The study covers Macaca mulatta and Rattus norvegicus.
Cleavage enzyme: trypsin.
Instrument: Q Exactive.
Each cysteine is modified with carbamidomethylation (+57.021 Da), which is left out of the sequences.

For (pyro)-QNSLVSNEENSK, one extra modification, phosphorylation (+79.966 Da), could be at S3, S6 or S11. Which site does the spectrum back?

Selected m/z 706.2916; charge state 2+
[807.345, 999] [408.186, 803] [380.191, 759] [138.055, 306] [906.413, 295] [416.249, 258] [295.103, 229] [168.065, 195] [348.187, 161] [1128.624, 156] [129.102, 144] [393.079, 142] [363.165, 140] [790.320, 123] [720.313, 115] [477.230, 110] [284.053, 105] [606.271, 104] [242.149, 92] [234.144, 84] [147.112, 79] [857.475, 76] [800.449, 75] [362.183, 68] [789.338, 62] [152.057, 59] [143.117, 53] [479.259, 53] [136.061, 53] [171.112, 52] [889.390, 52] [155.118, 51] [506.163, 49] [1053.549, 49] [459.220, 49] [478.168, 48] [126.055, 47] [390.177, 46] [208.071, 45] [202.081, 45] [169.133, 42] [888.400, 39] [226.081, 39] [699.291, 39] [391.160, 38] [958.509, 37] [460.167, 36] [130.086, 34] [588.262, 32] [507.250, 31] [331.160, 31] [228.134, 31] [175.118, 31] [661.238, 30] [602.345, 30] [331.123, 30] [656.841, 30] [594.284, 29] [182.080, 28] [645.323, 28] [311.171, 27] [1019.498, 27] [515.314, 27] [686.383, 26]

The modification must be on S3, not on S6, to fit b3 at 393.079, y7 at 807.345 and y8 at 906.413. What is seen for y3 at 348.187, y7 at 807.345 and y8 at 906.413 fits S3 and does not fit S11. Localized to S3: (pyro)-QNS(ph)LVSNEENSK.

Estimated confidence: 0.99
Interpreted peaks:
y7: 807.35
b4-H3PO4: 408.19
y8: 906.41
b3-H3PO4: 295.10
y3: 348.19
y1-H2O: 129.10
b3: 393.08
y7-NH3: 790.32
y6: 720.31
y4: 477.23
y5: 606.27
y2: 234.14
y1: 147.11
y7-H2O: 789.34
y8-NH3: 889.39
b4: 506.16
y4-H2O: 459.22
a4: 478.17
b2-H2O: 208.07
SN internal: 202.08
y8-H2O: 888.40
b2: 226.08
SNEE internal: 460.17
y1-NH3: 130.09
y5-H2O: 588.26
b5-H3PO4: 507.25
y3-NH3: 331.16
SNE internal: 331.12
b6-H3PO4: 594.28
y9: 1019.50